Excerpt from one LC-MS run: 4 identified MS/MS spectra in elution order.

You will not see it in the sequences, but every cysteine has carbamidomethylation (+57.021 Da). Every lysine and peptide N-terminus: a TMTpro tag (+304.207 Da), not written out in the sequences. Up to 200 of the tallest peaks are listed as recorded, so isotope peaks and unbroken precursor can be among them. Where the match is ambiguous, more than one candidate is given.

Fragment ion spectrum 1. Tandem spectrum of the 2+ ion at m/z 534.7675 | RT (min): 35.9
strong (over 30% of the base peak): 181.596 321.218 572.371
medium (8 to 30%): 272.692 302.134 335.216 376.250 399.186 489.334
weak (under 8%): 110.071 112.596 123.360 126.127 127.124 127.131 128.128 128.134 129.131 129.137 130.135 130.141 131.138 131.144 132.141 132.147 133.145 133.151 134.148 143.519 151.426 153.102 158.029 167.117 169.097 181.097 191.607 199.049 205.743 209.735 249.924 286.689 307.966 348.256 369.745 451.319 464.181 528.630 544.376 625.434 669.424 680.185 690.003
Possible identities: {"ALT(ph)PPAD": "99%"}
Modifications: phosphorylation on T3
Bond coverage: 4 of 6
Species: Mus musculus
Observed mass: 1067.520 Da
Residues the ladder does not order: P5-D7
Ions assigned: y3 = 302.134, y4 = 399.186, b1 = 376.250, b2 = 489.334, b3-H3PO4 = 572.371, b4-H3PO4 = 669.424, a1 = 348.256, tag reporter = 126.127, tag reporter = 127.124, tag reporter = 127.131, tag reporter = 128.128, tag reporter = 128.134, tag reporter = 129.131, tag reporter = 129.137, tag reporter = 130.135, tag reporter = 130.141, tag reporter = 131.138, tag reporter = 131.144, tag reporter = 132.141, tag reporter = 132.147, tag reporter = 133.145, tag reporter = 133.151, tag reporter = 134.148

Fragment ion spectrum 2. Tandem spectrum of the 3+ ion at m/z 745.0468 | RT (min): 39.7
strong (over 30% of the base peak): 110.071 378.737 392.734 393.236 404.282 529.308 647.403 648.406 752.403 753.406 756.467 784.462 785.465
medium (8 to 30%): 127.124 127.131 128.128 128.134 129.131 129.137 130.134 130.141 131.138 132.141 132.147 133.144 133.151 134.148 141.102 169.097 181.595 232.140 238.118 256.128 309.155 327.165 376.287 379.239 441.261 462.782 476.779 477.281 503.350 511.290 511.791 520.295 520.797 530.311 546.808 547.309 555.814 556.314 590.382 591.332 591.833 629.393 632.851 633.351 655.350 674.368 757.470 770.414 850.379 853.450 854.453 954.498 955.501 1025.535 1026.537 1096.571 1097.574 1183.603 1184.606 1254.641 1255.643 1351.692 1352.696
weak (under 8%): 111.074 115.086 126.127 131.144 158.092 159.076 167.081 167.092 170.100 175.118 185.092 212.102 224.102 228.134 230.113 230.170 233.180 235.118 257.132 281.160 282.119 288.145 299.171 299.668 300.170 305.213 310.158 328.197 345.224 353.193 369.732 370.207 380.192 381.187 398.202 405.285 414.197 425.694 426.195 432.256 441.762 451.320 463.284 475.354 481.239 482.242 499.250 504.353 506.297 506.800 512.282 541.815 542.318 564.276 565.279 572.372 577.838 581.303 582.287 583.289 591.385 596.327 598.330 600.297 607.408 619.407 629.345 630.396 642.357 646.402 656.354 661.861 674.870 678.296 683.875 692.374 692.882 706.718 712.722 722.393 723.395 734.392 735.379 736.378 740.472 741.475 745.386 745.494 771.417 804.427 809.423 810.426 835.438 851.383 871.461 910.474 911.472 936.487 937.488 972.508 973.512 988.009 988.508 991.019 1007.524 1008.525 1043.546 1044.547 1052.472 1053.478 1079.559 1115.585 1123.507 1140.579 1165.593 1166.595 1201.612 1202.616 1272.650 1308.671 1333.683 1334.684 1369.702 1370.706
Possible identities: {"VVSGHPASAATTPGS(ph)PSLGR": "99%"}
Modifications: phosphorylation on S15
Bond coverage: 16 of 19
Species: Mus musculus
Observed mass: 2232.119 Da
Residues the ladder does not order: P13-S15
Ions assigned: y1 = 175.118, y2 = 232.140, y3 = 345.224, y4 = 432.256, y5 = 529.308, y8 = 850.379, y8++ = 425.694, y10 = 1052.472, y11 = 1123.507, b1 = 404.282, b2 = 503.350, b3 = 590.382, b4 = 647.403, b5 = 784.462, b5++ = 392.734, b6++ = 441.261, b7++ = 476.779, b8++ = 520.295, b9++ = 555.814, b10++ = 591.332, b12++ = 692.374, y1-NH3 = 158.092, y3-NH3 = 328.197, y5-NH3 = 512.282, y6-H3PO4 = 598.330, y6-H2O = 678.296, y6-H3PO4++ = 299.668, y7-H3PO4 = 655.350, y8-H3PO4 = 752.403, y9-H3PO4 = 853.450, y10-H3PO4 = 954.498, y11-H3PO4 = 1025.535, y12-H3PO4 = 1096.571, y13-H3PO4 = 1183.603, y14-H3PO4 = 1254.641, y15-H3PO4 = 1351.692, b3-H2O = 572.372, b4-H2O = 629.393, b9-H2O++ = 546.808, b11-H2O++ = 632.851, a1 = 376.287, a2 = 475.354, a4 = 619.407, a5 = 756.467, int PA-CO = 141.102, int AS = 159.076, int PS-H2O = 167.081, int PA = 169.097, int PS = 185.092, int ASA-H2O = 212.102, int ASA = 230.113, int HP = 235.118, int PAS-H2O = 238.118, int PAS = 256.128, int SGH = 282.119, int PASA = 327.165, int VSGH = 381.187, int PASAA = 398.202, int PASAAT = 499.250, Imm-H = 110.071, cleaved tag = 305.213, tag reporter = 126.127, tag reporter = 127.124, tag reporter = 127.131, tag reporter = 128.128, tag reporter = 128.134, tag reporter = 129.131, tag reporter = 129.137, tag reporter = 130.134, tag reporter = 130.141, tag reporter = 131.138, tag reporter = 131.144, tag reporter = 132.141, tag reporter = 132.147, tag reporter = 133.144, tag reporter = 133.151, tag reporter = 134.148, Imm-H 13C = 111.074, int PA 13C = 170.100, int PAS 13C = 257.132, y6-H3PO4++ 13C = 300.170, b5++ 13C = 393.236, b1 13C = 405.285, y8++ 13C = 426.195, b6++ 13C = 441.762, b7++ 13C = 477.281, b2 13C = 504.353, b8++ 13C = 520.797, y5 13C = 530.311, b9-H2O++ 13C = 547.309, b9++ 13C = 556.314, b3 13C = 591.385, b10++ 13C = 591.833, b4-H2O 13C = 630.396, b11-H2O++ 13C = 633.351, b4 13C = 648.406, y7-H3PO4 13C = 656.354, b12++ 13C = 692.882, y8-H3PO4 13C = 753.406, a5 13C = 757.470, b5 13C = 785.465, y8 13C = 851.383, y9-H3PO4 13C = 854.453, y10-H3PO4 13C = 955.501, y11-H3PO4 13C = 1026.537, y10 13C = 1053.478, y12-H3PO4 13C = 1097.574, y13-H3PO4 13C = 1184.606, y14-H3PO4 13C = 1255.643, y15-H3PO4 13C = 1352.696

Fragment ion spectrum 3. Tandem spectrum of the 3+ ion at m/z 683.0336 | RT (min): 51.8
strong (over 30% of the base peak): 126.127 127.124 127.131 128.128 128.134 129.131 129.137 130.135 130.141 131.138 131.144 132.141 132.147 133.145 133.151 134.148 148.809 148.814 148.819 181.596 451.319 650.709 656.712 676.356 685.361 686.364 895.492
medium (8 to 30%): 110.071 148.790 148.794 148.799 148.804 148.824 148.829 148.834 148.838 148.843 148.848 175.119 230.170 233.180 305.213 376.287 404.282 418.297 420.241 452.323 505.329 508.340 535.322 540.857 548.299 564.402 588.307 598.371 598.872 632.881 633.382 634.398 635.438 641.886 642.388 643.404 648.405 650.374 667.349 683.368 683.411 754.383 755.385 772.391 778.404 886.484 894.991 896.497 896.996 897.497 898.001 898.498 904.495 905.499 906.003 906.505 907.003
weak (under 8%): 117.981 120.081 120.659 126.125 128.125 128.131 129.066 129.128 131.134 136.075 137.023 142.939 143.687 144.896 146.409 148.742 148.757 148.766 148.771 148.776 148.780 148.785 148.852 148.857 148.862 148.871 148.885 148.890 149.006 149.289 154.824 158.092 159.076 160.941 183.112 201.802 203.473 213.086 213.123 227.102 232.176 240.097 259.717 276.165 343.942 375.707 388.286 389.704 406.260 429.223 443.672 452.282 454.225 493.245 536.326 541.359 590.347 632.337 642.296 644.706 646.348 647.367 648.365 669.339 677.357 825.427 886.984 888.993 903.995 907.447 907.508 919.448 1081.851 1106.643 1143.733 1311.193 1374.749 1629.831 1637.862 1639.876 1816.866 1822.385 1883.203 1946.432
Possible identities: {"VMIKDS(ph)PPQSTR": "99%"}
Modifications: phosphorylation on S6
Bond coverage: 9 of 11
Species: Mus musculus
Observed mass: 2046.079 Da
Residues the ladder does not order: P8-S10
Ions assigned: y1 = 175.119, y2 = 276.165, y5 = 588.307, y6 = 685.361, b1 = 404.282, b2 = 535.322, b3 = 648.405, b4++ = 540.857, b5++ = 598.371, y1-NH3 = 158.092, y6-H2O = 667.349, y7-H3PO4 = 754.383, b6-H3PO4++ = 632.881, a1 = 376.287, prec-H3PO4+++ = 650.374, cleaved tag = 305.213, tag reporter = 126.125, tag reporter = 126.127, tag reporter = 127.124, tag reporter = 127.131, tag reporter = 128.125, tag reporter = 128.128, tag reporter = 128.131, tag reporter = 128.134, tag reporter = 129.128, tag reporter = 129.131, tag reporter = 129.137, tag reporter = 130.135, tag reporter = 130.141, tag reporter = 131.134, tag reporter = 131.138, tag reporter = 131.144, tag reporter = 132.141, tag reporter = 132.147, tag reporter = 133.145, tag reporter = 133.151, tag reporter = 134.148, b2 13C = 536.326, b4++ 13C = 541.359, b5++ 13C = 598.872, b6-H3PO4++ 13C = 633.382, y6 13C = 686.364, y7-H3PO4 13C = 755.385

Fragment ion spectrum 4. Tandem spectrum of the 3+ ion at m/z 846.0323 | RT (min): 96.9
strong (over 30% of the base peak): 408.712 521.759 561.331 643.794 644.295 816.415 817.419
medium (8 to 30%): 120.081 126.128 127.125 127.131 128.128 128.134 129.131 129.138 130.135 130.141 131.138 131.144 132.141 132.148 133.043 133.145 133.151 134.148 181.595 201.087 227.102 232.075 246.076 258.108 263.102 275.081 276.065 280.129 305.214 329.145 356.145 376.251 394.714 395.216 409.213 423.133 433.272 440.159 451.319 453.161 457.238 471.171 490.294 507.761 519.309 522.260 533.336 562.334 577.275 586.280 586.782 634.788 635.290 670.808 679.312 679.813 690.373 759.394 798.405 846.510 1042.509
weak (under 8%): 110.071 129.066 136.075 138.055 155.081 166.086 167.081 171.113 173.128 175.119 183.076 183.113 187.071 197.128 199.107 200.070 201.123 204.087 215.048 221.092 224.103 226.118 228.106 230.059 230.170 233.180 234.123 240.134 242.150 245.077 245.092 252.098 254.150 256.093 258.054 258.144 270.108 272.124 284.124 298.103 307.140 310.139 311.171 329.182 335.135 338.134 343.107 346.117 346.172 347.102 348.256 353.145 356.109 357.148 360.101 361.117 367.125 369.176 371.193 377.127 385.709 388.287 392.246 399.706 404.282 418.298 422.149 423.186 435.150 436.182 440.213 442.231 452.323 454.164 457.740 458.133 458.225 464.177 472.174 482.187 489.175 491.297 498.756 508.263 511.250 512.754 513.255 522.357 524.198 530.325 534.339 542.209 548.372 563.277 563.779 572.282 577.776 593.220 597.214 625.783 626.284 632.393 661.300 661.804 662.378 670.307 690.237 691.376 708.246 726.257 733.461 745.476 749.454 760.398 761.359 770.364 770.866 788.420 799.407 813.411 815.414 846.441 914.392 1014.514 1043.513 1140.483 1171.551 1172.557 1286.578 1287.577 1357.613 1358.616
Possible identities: {"AGGAES(ph)GPEEDALSLGAEACNF": "99%"}
Modifications: phosphorylation on S6
Bond coverage: 10 of 21
Species: Mus musculus
Observed mass: 2535.075 Da
Residues the ladder does not order: S6-G7, P8-E9, E10-A19
Ions assigned: y1 = 166.086, y2 = 280.129, y3 = 440.159, b1 = 376.251, b2 = 433.272, b3 = 490.294, b4 = 561.331, b5 = 690.373, b7 = 914.392, b9 = 1140.483, y2-NH3 = 263.102, y3-H2O = 422.149, y3-NH3 = 423.133, b6-H3PO4 = 759.394, b7-H3PO4 = 816.415, b9-H3PO4 = 1042.509, b10-H3PO4 = 1171.551, b11-H3PO4 = 1286.578, b12-H3PO4 = 1357.613, a1 = 348.256, a4 = 533.336, a5 = 662.378, int SLG-H2O = 240.134, int LGA = 242.150, int GAE = 258.108, int SLG = 258.144, int AEA = 272.124, int GPE = 284.124, int GAEA = 329.145, int SLGA = 329.182, int PEE-H2O = 338.134, int EAC-H2O = 343.107, int ACN = 346.117, int PEE = 356.145, int EAC = 361.117, int LGAE = 371.193, int PEED = 471.171, int PEEDA = 542.209, Imm-F = 120.081, Imm-C(cam) = 133.043, cleaved tag = 305.214, tag reporter = 126.128, tag reporter = 127.125, tag reporter = 127.131, tag reporter = 128.128, tag reporter = 128.134, tag reporter = 129.131, tag reporter = 129.138, tag reporter = 130.135, tag reporter = 130.141, tag reporter = 131.138, tag reporter = 131.144, tag reporter = 132.141, tag reporter = 132.148, tag reporter = 133.145, tag reporter = 133.151, tag reporter = 134.148, int PEE 13C = 357.148, int PEED 13C = 472.174, b3 13C = 491.297, a4 13C = 534.339, b4 13C = 562.334, b5 13C = 691.376, b6-H3PO4 13C = 760.398, b7-H3PO4 13C = 817.419, b9-H3PO4 13C = 1043.513, b10-H3PO4 13C = 1172.557, b11-H3PO4 13C = 1287.577, b12-H3PO4 13C = 1358.616

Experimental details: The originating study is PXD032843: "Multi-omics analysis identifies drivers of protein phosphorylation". Sample: Mus musculus. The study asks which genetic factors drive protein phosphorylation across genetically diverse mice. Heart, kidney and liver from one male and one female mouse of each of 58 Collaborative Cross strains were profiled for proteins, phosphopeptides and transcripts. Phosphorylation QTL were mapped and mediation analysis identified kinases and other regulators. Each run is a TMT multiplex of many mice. Experimental condition: strain: Collaborative Cross strains (mixed in multiplex); material: heart; treatment: fasted 6 hours; extract: Fe-NTA phosphopeptide enrichment; multiplexed samples: male and female mice of 58 Collaborative Cross strains plus pooled reference. Protease: trypsin. Ion dissociation was performed by HCD.